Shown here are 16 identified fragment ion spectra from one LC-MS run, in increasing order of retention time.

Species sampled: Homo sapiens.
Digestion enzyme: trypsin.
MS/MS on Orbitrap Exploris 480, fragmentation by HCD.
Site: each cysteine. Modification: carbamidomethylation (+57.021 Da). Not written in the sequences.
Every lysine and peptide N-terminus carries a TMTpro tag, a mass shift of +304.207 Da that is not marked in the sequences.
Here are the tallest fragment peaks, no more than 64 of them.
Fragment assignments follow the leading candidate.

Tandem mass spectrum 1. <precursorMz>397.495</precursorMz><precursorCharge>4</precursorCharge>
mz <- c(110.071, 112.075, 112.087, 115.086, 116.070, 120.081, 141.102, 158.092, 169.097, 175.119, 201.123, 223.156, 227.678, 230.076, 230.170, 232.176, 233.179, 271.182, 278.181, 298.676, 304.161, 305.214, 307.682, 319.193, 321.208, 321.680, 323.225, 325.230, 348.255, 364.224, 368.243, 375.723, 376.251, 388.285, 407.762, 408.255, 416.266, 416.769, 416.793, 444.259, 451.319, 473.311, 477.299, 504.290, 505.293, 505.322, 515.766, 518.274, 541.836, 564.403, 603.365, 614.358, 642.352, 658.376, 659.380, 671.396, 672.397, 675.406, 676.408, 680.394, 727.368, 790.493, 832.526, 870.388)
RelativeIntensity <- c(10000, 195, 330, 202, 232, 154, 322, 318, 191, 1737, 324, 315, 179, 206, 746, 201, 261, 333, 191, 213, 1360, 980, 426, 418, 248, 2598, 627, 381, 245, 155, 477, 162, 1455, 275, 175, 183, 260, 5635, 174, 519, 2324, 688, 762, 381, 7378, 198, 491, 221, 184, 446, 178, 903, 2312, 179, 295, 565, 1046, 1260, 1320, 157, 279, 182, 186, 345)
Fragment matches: {"y1 +R": 175.119, "y4^2+ +AGK": 368.243, "y5 +P": 832.526, "y5^2+": 416.769, "y5^3+": 278.181, "y6^2+ +I": 473.311, "y7^2+ +H": 541.836, "b1 +A": 376.251, "b2 +E": 505.293, "b3 +H": 642.352, "b3^2+": 321.680, "y1-NH3": 158.092, "y5-NH3^2+": 408.255, "a1": 348.255, "a2": 477.299, "a3": 614.358, "int PA-CO": 141.102, "int PA": 169.097, "immonium H": 110.071, "immonium R-NH3": 112.087, "cleaved tag": 305.214}
Suggested sequence: AEHIPAGKR 99%

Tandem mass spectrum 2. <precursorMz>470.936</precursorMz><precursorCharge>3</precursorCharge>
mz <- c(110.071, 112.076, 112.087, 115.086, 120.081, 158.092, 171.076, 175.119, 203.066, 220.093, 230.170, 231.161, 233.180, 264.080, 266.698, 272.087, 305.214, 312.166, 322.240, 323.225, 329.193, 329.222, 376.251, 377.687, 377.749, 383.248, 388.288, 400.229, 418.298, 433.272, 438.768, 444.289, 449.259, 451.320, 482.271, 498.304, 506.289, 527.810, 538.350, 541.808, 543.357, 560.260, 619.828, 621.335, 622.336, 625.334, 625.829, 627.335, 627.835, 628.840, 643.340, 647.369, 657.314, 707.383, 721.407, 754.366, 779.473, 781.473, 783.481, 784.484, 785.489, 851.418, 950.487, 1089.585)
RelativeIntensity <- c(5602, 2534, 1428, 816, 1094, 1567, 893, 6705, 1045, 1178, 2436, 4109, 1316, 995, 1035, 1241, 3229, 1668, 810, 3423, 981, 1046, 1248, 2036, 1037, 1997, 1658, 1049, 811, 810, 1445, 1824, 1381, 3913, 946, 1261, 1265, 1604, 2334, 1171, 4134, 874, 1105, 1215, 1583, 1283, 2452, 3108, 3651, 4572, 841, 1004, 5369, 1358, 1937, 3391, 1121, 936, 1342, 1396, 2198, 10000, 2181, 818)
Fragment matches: {"y1 +R": 175.119, "y3 +PG": 329.193, "y4 +A": 400.229, "y5 +C": 560.260, "y6 +P": 657.314, "y7 +P": 754.366, "y7^2+": 377.687, "y8 +P": 851.418, "y9 +V": 950.487, "b1^2+ +R": 231.161, "b3^2+ +VP": 329.222, "b4^2+ +P": 377.749, "b6^2+ +PC": 506.289, "b7^2+ +A": 541.808, "y1-NH3": 158.092, "y3-NH3": 312.166, "b2-NH3": 543.357, "immonium R-NH3": 112.087, "cleaved tag": 305.214}
Suggested sequence: RVPPPCAPGR 99%

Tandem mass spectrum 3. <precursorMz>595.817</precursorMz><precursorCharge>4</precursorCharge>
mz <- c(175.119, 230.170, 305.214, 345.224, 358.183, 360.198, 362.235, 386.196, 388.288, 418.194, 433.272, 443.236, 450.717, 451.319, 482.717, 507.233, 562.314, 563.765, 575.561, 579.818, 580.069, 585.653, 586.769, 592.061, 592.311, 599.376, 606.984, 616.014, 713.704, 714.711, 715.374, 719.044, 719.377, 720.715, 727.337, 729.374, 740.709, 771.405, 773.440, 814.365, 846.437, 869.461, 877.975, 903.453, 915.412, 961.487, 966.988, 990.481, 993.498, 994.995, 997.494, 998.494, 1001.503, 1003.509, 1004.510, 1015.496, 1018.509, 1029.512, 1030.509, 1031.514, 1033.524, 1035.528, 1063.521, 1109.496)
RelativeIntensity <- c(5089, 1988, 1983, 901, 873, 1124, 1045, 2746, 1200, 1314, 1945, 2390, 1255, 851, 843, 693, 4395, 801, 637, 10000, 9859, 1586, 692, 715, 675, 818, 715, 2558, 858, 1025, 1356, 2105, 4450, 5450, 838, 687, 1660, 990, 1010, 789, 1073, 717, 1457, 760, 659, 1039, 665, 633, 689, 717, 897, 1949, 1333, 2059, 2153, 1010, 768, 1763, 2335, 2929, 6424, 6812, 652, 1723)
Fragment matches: {"y1 +R": 175.119, "y3 +AN": 360.198, "y4 +M(ox)": 507.233, "y7^2+ +GRD": 418.194, "y8^2+ +E": 482.717, "y13^3+": 606.984, "b1 +Q": 433.272, "b2 +E": 562.314, "b8^2+": 773.440, "y4-CH4SO": 443.236, "y7-CH4SO^2+": 386.196, "y8-CH4SO^2+": 450.717, "p-CH4SO^4+": 579.818, "cleaved tag": 305.214, "p-CH4SO^4+ iso1": 580.069}
Suggested sequence: QEPVKPEEGRDM(ox)ANR 90%

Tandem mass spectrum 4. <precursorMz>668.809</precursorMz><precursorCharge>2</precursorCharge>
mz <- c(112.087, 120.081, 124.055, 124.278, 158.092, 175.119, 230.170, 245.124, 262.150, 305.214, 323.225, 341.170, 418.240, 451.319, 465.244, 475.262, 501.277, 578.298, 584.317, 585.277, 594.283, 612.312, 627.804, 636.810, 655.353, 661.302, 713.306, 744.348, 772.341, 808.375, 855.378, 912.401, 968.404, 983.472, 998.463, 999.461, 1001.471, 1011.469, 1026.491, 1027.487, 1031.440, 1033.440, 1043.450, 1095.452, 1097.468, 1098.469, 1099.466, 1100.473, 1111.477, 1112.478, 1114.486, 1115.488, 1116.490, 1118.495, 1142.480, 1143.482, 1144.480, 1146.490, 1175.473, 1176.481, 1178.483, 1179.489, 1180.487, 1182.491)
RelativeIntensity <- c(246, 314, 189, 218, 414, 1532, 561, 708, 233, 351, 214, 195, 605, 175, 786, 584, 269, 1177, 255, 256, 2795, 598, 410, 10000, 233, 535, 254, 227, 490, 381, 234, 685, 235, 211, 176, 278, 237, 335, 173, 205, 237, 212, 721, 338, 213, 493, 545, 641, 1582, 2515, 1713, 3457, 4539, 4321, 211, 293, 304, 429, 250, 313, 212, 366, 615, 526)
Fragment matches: {"y1 +R": 175.119, "y2 +S": 262.150, "y4 +GV": 418.240, "b1 +C": 465.244, "b2 +F": 612.312, "b3 +C": 772.341, "y1-NH3": 158.092, "y2-NH3": 245.124, "y5-CH4SO": 501.277, "y7-CH4SO": 808.375, "b4-CH4SO": 855.378, "b5-CH4SO": 912.401, "b6-CH4SO": 1011.469, "b7-H2O": 1144.480, "a2": 584.317, "a3": 744.348, "p-CH4SO^2+": 636.810, "immonium R-NH3": 112.087, "immonium F": 120.081, "cleaved tag": 305.214}
Suggested sequence: CFCM(ox)GVSR 90%

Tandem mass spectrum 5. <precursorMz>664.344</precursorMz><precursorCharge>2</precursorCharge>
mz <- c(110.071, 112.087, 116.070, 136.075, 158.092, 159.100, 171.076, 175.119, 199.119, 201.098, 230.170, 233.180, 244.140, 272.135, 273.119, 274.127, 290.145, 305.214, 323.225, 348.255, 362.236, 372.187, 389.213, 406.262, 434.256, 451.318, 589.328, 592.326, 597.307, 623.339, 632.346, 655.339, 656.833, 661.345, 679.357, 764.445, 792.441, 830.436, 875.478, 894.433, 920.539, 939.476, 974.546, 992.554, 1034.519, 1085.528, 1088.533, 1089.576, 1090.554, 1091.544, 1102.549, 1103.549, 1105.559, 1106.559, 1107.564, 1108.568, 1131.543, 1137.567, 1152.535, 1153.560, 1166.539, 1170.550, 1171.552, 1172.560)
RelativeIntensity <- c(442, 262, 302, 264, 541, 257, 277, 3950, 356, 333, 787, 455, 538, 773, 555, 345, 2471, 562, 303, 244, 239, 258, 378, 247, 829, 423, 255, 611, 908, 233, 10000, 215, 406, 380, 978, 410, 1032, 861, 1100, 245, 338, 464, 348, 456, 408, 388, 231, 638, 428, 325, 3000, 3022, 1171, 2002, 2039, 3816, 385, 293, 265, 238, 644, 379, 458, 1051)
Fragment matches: {"y1 +R": 175.119, "y2 +D": 290.145, "y3 +V": 389.213, "y8": 894.433, "b1 +E": 434.256, "b3 +SA": 592.326, "b4 +S": 679.357, "b5 +L": 792.441, "b6 +M(ox)": 939.476, "y1-NH3": 158.092, "y2-H2O": 272.135, "y2-NH3": 273.119, "y3-NH3": 372.187, "y8-CH4SO": 830.436, "b4-H2O": 661.345, "b6-CH4SO": 875.478, "b7-CH4SO": 974.546, "b8-CH4SO": 1089.576, "a1": 406.262, "a5": 764.445, "p-CH4SO^2+": 632.346, "p-H2O^2+": 655.339, "immonium R-NH3": 112.087, "cleaved tag": 305.214}
Suggested sequence: ESASLM(ox)VDR 99%

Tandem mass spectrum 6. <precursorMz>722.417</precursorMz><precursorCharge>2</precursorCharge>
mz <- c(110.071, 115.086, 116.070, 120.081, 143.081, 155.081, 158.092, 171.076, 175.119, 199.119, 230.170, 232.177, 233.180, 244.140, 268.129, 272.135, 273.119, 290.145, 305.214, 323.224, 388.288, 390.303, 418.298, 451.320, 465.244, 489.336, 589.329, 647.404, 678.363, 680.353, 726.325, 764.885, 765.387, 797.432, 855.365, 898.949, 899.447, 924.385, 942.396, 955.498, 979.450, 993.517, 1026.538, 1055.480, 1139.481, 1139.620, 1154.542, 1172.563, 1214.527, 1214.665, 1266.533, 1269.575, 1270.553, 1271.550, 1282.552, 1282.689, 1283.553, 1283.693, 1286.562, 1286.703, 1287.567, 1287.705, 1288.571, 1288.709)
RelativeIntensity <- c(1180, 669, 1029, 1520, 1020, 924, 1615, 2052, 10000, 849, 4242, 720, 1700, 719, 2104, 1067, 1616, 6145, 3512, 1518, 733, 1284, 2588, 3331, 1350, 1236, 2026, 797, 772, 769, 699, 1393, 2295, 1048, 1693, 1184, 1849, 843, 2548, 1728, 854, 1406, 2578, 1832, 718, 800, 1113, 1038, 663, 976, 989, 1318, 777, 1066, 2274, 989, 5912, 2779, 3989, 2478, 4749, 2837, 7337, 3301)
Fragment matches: {"y1 +K": 451.320, "y5": 797.432, "y7 +GT": 955.498, "y8 +A": 1026.538, "b1 +L": 418.298, "b2 +A": 489.336, "b4 +GT": 647.404, "b8": 993.517, "a1": 390.303, "cleaved tag": 305.214}
Suggested sequence: LAGTSGSDK 90%

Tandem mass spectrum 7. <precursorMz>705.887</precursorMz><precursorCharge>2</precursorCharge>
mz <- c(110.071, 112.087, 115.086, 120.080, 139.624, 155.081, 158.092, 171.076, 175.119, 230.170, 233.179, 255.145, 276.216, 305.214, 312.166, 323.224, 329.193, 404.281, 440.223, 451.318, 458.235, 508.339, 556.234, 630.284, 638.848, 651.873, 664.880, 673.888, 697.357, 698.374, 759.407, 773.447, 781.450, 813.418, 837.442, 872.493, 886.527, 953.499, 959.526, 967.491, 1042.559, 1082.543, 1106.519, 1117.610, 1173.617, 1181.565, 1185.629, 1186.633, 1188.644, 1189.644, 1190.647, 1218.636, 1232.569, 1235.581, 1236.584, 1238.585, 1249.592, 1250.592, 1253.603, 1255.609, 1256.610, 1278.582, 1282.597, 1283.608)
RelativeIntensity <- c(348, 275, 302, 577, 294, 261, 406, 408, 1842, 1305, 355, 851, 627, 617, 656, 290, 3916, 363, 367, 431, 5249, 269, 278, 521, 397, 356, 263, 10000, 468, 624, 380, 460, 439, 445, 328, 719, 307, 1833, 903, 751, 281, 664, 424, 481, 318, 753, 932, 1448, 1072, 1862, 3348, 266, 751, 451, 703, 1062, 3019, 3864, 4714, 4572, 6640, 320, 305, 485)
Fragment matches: {"y1 +R": 175.119, "y7": 759.407, "y8 +L": 872.493, "y9 +S": 959.526, "b5": 837.442, "y1-NH3": 158.092, "b5-CH4SO": 773.447, "b6-CH4SO": 886.527, "b9-H2O": 1218.636, "p-CH4SO^2+": 673.888, "immonium R-NH3": 112.087, "cleaved tag": 305.214}
Suggested sequence: M(ox)SLGQLQSAR 90%

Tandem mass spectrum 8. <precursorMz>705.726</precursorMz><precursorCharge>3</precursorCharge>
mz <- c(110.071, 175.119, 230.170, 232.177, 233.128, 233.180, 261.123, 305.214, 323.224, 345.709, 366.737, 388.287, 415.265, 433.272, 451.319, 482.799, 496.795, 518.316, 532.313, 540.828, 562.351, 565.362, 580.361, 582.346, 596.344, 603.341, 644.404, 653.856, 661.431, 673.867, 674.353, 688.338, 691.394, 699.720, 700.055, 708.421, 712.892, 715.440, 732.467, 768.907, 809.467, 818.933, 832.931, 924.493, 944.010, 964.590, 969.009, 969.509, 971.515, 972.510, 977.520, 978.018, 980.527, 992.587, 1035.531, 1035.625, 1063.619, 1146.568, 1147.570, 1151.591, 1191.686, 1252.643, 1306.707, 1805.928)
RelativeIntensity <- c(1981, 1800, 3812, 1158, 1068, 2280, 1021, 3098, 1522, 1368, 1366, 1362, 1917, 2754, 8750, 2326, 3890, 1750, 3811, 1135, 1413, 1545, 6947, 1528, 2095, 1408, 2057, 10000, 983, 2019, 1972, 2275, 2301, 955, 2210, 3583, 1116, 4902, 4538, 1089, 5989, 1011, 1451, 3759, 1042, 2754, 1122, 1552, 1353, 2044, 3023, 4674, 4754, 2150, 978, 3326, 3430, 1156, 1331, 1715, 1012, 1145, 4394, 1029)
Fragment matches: {"y1 +K": 451.319, "y2 +E": 580.361, "y3 +Q": 708.421, "y4 +T": 809.467, "y5 +D": 924.493, "b3 +RSL": 661.431, "b4 +A": 732.467, "b4^2+": 366.737, "b5^2+ +P": 415.265, "b6 +Y": 992.587, "b6^2+": 496.795, "b7 +A": 1063.619, "b7^2+": 532.313, "b8 +Q": 1191.686, "b8^2+": 596.344, "b9 +D": 1306.707, "b9^2+": 653.856, "b12^2+ +TQE": 832.931, "y2-H2O": 562.351, "y3-NH3": 691.394, "y3-H2O^2+": 345.709, "y6-NH3": 1035.531, "y12-H2O^2+": 818.933, "b3-NH3": 644.404, "b4-NH3": 715.440, "a6": 964.590, "a7": 1035.625, "p-H2O^3+": 699.720, "p-NH3^3+": 700.055, "int PY-CO": 233.128, "int PY": 261.123, "cleaved tag": 305.214}
Suggested sequence: RSLAPYAQDTQEK 99%

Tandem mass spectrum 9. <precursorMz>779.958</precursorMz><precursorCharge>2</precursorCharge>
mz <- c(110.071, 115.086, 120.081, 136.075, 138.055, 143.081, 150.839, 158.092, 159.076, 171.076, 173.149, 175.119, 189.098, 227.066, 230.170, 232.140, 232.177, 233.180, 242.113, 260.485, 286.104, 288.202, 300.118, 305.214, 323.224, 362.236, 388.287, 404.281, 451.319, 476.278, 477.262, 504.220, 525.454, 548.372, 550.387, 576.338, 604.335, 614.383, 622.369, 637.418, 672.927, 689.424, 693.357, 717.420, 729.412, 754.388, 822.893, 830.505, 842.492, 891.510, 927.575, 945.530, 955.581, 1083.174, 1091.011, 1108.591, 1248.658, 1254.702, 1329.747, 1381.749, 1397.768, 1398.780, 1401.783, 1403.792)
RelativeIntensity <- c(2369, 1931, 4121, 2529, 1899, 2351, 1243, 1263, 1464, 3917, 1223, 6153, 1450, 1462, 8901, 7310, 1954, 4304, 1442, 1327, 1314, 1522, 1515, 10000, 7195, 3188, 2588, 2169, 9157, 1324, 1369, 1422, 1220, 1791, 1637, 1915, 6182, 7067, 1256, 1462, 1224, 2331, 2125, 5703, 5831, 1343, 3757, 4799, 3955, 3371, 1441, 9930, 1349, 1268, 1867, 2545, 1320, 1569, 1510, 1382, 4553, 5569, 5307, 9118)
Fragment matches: {"y1 +K": 451.319, "y2 +Y": 614.383, "y3 +D": 729.412, "y4 +I": 842.492, "y5 +L": 955.581, "b1 +G": 362.236, "b2 +N": 476.278, "b3 +Q": 604.335, "b4 +L": 717.420, "b5 +I": 830.505, "b6 +D": 945.530, "b7 +Y": 1108.591, "a3": 576.338, "a4": 689.424, "immonium Y": 136.075, "cleaved tag": 305.214}
Suggested sequence: GNQLIDYK 99%

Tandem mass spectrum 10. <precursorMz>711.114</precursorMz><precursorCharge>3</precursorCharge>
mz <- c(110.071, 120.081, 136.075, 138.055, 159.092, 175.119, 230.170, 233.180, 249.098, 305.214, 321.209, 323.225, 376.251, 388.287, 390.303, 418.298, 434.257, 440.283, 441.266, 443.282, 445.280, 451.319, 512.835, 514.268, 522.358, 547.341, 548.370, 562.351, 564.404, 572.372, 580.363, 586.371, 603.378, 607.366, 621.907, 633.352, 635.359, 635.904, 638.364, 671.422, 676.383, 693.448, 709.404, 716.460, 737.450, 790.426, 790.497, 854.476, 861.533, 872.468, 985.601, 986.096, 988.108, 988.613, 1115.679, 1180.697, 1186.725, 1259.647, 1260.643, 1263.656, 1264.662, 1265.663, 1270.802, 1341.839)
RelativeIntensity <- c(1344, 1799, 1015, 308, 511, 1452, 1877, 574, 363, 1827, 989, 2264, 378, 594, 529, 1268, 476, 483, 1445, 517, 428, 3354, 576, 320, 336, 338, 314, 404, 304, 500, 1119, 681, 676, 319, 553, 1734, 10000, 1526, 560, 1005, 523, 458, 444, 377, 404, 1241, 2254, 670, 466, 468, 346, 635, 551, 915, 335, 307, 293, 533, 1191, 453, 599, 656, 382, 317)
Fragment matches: {"y1 +K": 451.319, "y2 +E": 580.363, "y3 +L": 693.448, "y4 +P": 790.497, "y5 +A": 861.533, "b1 +I": 418.298, "b4^2+ +KSS": 512.835, "b5^2+ +F": 586.371, "b6 +V": 1270.802, "b6^2+": 635.904, "b7 +A": 1341.839, "b7^2+": 671.422, "y2-H2O": 562.351, "a1": 390.303, "immonium F": 120.081, "cleaved tag": 305.214}
Suggested sequence: IKSSFVAPLEK 99%

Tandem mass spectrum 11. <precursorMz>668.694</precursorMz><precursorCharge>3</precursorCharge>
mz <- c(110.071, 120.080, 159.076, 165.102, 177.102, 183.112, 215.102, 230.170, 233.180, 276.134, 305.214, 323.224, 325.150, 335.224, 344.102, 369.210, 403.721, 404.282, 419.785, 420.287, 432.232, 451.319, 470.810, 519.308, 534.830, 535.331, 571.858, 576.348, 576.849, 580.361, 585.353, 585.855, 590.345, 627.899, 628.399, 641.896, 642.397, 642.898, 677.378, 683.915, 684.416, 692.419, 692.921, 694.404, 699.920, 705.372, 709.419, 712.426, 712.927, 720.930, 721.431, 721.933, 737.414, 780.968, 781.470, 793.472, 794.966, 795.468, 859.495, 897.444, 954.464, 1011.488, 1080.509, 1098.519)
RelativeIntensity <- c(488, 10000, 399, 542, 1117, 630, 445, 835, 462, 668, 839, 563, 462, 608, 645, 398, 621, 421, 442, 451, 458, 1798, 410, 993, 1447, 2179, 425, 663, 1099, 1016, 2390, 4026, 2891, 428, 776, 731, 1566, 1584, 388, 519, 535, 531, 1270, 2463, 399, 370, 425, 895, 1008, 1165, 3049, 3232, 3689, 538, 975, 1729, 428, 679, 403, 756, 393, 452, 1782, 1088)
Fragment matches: {"y1 +K": 451.319, "y2 +E": 580.361, "y3 +N": 694.404, "y4 +V": 793.472, "b1 +V": 404.282, "b2 +D": 519.308, "b3 +A": 590.345, "b4 +F": 737.414, "b5 +C": 897.444, "b6 +G": 954.464, "b7 +G": 1011.488, "b8 +S": 1098.519, "y3-NH3": 677.378, "b8-H2O": 1080.509, "a4": 709.419, "immonium F": 120.080, "cleaved tag": 305.214}
Suggested sequence: VDAFCGGSIVNEK 99%

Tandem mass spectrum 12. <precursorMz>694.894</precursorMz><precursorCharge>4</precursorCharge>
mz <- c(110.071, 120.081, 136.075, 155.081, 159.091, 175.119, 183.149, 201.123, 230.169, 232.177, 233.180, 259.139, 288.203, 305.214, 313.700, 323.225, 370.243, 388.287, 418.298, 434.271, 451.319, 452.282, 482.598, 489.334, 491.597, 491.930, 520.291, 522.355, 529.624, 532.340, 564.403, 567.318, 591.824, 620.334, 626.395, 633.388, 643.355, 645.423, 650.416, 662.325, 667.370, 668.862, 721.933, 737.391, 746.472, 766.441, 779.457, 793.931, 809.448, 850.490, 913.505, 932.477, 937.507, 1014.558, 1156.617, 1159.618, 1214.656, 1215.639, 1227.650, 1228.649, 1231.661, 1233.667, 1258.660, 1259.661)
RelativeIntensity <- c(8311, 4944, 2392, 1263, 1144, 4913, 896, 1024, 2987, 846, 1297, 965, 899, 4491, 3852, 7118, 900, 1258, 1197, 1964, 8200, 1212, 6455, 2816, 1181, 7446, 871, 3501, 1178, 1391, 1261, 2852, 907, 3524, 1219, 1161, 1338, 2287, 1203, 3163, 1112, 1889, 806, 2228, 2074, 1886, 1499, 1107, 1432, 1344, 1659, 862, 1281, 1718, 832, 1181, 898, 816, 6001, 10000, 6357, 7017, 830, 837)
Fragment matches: {"y1 +K": 451.319, "y2 +A": 522.355, "y3 +Q": 650.416, "y4 +E": 779.457, "y5 +A": 850.490, "b2 +AI": 489.334, "b3 +H": 626.395, "b3^2+": 313.700, "b4^2+ +I": 370.243, "b5^2+ +Q": 434.271, "b11^3+": 491.597, "y3-NH3": 633.388, "immonium H": 110.071, "cleaved tag": 305.214}
Suggested sequence: AIHIQAENGPHLLVEAEQAK 99%

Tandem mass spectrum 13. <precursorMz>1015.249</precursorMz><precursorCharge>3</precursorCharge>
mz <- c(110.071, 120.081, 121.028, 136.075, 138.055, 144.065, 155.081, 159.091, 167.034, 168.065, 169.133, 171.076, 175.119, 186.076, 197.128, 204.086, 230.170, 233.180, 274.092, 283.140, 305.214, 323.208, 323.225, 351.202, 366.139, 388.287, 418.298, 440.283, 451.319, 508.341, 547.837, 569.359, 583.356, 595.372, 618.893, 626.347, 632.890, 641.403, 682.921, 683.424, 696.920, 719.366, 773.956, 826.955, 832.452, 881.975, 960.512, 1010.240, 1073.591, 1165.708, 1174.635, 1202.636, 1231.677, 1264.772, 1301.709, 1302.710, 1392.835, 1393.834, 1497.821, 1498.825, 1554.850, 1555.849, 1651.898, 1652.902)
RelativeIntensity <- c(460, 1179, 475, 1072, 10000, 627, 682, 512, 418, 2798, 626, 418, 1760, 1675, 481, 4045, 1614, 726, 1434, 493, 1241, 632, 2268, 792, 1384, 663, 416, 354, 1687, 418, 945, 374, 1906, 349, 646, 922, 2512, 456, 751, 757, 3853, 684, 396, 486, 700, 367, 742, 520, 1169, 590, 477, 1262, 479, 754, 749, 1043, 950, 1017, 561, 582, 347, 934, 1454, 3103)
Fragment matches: {"y1 +R": 175.119, "y6": 719.366, "y7 +L": 832.452, "y8 +Q": 960.512, "y9 +L": 1073.591, "y10 +E": 1202.636, "y11 +V": 1301.709, "y13 +PV": 1497.821, "y14 +G": 1554.850, "y15 +P": 1651.898, "b4^2+": 547.837, "b5 +A": 1165.708, "b5^2+": 583.356, "b6 +V": 1264.772, "b6^2+": 632.890, "b7 +Q": 1392.835, "b7^2+": 696.920, "b9^2+ +PG": 773.956, "y16-NH3^2+": 881.975, "int QPG": 283.140, "int PGPV": 351.202, "cleaved tag": 305.214, "y11 iso1": 1302.710, "b7 iso1": 1393.834, "y13 iso1": 1498.825}
Suggested sequence: EKVEAVQPGPVVELQLSLSQER 99%

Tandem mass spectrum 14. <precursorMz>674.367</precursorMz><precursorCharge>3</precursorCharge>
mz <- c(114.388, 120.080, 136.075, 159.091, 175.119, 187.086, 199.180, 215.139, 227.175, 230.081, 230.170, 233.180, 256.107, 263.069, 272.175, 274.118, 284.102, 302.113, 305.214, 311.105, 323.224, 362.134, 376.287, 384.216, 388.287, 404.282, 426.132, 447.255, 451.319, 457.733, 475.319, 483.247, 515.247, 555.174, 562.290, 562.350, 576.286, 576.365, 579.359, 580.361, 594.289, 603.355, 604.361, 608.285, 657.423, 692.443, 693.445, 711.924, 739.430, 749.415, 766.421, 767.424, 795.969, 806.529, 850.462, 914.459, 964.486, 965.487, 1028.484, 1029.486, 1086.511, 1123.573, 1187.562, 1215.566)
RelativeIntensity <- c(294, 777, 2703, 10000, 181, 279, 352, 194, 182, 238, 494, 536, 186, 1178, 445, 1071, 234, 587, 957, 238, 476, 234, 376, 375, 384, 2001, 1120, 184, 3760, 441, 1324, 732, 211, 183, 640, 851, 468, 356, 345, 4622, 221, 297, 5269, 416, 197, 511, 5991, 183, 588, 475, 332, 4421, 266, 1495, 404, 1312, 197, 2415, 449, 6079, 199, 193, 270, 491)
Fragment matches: {"y1 +K": 451.319, "y2 +E": 580.361, "y3 +L": 693.445, "y4 +I": 806.529, "b1 +V": 404.282, "b2 +A": 475.319, "b3 +E": 604.361, "b4 +Y": 767.424, "b5 +M(ox)": 914.459, "b6 +D": 1029.486, "b7 +W": 1215.566, "y2-H2O": 562.350, "b4-H2O": 749.415, "b5-CH4SO": 850.462, "b6-CH4SO": 965.487, "a1": 376.287, "a3": 576.365, "a4": 739.430, "a7": 1187.562, "int IL-CO": 199.180, "int IL": 227.175, "int M(ox)D": 263.069, "int DW-CO": 274.118, "int DW": 302.113, "int YM(ox)": 311.105, "int YM(ox)D": 426.132, "int EYM(ox)D": 555.174, "immonium Y": 136.075, "immonium W": 159.091, "cleaved tag": 305.214}
Suggested sequence: VAEYM(ox)DWILEK 99%

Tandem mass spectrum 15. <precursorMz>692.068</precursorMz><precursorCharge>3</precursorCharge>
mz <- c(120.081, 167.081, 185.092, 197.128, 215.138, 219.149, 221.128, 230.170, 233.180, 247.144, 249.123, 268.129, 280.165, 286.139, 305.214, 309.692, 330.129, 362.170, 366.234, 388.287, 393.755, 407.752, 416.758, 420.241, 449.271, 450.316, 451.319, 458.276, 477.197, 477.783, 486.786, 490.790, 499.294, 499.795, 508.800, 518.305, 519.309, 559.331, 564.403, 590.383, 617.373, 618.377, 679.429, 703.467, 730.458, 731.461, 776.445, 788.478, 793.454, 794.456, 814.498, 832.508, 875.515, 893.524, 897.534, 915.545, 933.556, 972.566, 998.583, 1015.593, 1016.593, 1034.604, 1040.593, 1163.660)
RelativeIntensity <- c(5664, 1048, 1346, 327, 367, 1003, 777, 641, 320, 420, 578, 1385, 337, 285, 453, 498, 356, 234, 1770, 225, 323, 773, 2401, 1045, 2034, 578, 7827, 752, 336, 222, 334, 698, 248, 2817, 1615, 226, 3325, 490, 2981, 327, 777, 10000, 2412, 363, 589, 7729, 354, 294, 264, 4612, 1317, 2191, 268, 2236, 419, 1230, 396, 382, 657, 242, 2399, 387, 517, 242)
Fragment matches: {"y1 +K": 451.319, "y2 +I": 564.403, "y3 +D": 679.429, "y4 +D": 794.456, "y5 +V": 893.524, "y6 +F": 1040.593, "b1 +D": 420.241, "b2 +V": 519.309, "b3 +V": 618.377, "b4 +L": 731.461, "b5 +T": 832.508, "b6 +T": 933.556, "b7 +T": 1034.604, "y4-H2O": 776.445, "y5-H2O": 875.515, "b5-H2O": 814.498, "b6-H2O": 915.545, "b7-H2O": 1016.593, "b8-H2O": 1163.660, "a3": 590.383, "a4": 703.467, "int LT-H2O": 197.128, "int LT": 215.138, "int FV-CO": 219.149, "int TF-CO": 221.128, "int FV": 247.144, "int TF": 249.123, "int VDD": 330.129, "int FVD": 362.170, "int FVDD": 477.197, "immonium F": 120.081, "cleaved tag": 305.214}
Suggested sequence: DVVLTTTFVDDIK 99%

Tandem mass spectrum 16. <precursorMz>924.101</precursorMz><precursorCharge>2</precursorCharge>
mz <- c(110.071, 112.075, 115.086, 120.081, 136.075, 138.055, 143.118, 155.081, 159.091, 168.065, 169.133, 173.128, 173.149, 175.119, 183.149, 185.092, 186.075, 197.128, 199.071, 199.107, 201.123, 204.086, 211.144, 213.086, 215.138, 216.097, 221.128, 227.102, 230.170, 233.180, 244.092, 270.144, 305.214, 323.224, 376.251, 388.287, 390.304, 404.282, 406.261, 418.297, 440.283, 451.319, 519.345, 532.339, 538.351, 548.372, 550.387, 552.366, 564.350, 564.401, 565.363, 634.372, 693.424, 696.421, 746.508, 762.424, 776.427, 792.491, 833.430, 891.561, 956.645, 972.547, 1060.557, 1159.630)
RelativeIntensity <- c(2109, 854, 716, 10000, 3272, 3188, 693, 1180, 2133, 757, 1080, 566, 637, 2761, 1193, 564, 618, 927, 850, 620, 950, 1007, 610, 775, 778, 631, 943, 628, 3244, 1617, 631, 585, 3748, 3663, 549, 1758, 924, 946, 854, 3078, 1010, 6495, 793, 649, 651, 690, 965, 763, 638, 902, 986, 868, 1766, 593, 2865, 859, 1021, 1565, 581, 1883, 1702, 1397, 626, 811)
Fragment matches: {"y1 +K": 451.319, "y2 +V": 550.387, "y4 +PV": 746.508, "y6 +PI": 956.645, "b1 +I": 418.297, "b2 +F": 565.363, "b3 +Q": 693.424, "b4 +V": 792.491, "b5 +V": 891.561, "a1": 390.304, "immonium F": 120.081, "cleaved tag": 305.214}
Suggested sequence: IFQVVPIPVVK 99%